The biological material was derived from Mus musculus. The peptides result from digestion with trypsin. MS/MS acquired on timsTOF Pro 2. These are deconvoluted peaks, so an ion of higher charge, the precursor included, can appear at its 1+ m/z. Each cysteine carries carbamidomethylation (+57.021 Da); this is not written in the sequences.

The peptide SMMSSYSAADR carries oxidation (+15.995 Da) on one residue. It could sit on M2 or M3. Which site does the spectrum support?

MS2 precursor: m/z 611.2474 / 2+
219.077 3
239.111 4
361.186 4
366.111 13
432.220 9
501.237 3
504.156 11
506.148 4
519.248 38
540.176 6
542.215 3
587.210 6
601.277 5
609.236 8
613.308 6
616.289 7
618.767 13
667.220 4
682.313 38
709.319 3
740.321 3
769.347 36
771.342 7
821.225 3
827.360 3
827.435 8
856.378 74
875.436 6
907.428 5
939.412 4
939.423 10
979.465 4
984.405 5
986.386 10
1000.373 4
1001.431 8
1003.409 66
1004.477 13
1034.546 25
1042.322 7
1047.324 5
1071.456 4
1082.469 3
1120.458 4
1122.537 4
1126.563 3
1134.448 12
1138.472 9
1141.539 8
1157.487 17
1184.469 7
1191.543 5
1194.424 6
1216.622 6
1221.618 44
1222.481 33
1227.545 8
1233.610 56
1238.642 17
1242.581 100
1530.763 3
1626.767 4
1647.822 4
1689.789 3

Localized to M3: SMM(+15.99)SSYSAADR. Take b2 at 219.077 and y9 at 1003.409: this evidence fits M3 and not M2.

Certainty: high, 99%
Interpreted peaks:
- 361.19: y3
- 432.22: y4
- 519.25: y5
- 682.31: y6
- 769.35: y7
- 856.38: y8
- 1003.41: y9
- 1134.45: y10
- 219.08: b2
- 366.11: b3
- 540.18: b5
- 501.24: y5-H2O
- 939.41: y9-CH4SO
- 986.39: y9-NH3